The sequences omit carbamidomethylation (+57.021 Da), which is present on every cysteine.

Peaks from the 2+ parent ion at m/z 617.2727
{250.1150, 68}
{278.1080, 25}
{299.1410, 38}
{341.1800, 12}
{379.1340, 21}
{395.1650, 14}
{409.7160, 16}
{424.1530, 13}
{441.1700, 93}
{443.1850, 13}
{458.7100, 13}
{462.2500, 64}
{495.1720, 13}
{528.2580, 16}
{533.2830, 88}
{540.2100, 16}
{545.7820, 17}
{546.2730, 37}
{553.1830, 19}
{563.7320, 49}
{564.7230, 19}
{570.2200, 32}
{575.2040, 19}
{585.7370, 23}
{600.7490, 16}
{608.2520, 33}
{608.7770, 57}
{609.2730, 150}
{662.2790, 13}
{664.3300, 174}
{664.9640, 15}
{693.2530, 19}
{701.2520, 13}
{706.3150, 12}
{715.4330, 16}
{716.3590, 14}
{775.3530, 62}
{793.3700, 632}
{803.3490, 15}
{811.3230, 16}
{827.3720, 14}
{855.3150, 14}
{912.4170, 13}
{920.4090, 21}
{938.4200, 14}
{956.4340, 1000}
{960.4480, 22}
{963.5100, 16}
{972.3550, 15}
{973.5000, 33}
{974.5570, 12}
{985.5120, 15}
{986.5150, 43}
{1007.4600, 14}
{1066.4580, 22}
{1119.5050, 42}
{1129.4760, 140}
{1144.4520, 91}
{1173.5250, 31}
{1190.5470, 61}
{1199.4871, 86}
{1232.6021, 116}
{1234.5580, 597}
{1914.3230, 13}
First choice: NYYEMATDVK, probability 99%
Modifications: none
Chemical formula: C54H80N12O19S
Calculated mass: 1232.5383 Da
Mass error: -6.1 ppm
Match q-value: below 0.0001
Species: Periconia digitata
Order not shown by the fragments: T7-K10
Fragment assignments: 956.43 (y8) | 793.37 (y7) | 664.33 (y6) | 441.17 (b3) | 533.28 (y5) | 250.12 (a2) | 462.25 (y4) | 775.35 (y7-H2O) | 1119.51 (y9) | 570.22 (b4) | 278.11 (b2) | 553.18 (b4-NH3) | 938.42 (y8-H2O) | 855.32 (b7-H2O) | 701.25 (b5) | 424.15 (b3-NH3)

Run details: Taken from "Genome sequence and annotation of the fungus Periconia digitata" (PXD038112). Sampled organism(s): Periconia digitata. Experimental condition: strain: Y3 (CNCM I-4278); material: mycelium. enzyme=trypsin. Mass spectrometer used: timsTOF Pro.